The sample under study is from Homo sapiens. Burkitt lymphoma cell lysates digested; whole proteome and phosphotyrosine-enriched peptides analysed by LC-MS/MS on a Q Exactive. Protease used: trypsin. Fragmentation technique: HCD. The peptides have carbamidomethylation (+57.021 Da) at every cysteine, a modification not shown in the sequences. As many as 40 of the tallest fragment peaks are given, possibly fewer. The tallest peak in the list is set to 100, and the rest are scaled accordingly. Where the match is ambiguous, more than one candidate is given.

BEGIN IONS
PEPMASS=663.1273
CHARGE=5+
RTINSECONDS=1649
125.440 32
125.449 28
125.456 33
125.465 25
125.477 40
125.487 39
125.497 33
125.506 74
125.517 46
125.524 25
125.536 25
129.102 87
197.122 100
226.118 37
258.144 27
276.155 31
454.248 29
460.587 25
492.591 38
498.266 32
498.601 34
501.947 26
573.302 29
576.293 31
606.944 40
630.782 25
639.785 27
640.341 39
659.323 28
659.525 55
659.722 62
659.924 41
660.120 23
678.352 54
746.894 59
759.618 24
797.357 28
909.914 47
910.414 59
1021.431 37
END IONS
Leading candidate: RRPEEKEPEKVNPQISDEKDEDEKEEK as its M+1 isotope [probable]
Calculated monoisotopic mass: 3309.5961 Da; Bond coverage: 7 of 26; From protein: DNA (cytosine-5)-methyltransferase 1 (DNMT1, P26358); Position in protein: 297-323
Assigned peaks: 129.10 [y1-H2O] | 197.12 [b3-NH3++] | 226.12 [int(PQ)] | 258.14 [y2-H2O] | 276.16 [y2] | 498.27 [b12+++] | 498.60 [b12+++ isotope] | 573.30 [b14+++] | 576.29 [b9++] | 606.94 [y15+++] | 630.78 [y10-H2O++] | 639.79 [y10++] | 640.34 [b10++] | 659.32 [parent-H2O^5] | 659.53 [parent-NH3^5] | 659.72 [parent-NH3^5 isotope] | 659.92 [parent-NH3^5 2nd isotope] | 660.12 [parent-NH3^5 3rd isotope] | 678.35 [b17+++] | 746.89 [b12++] | 797.36 [y13++] | 909.91 [y15++] | 910.41 [y15++ isotope] | 1021.43 [y8]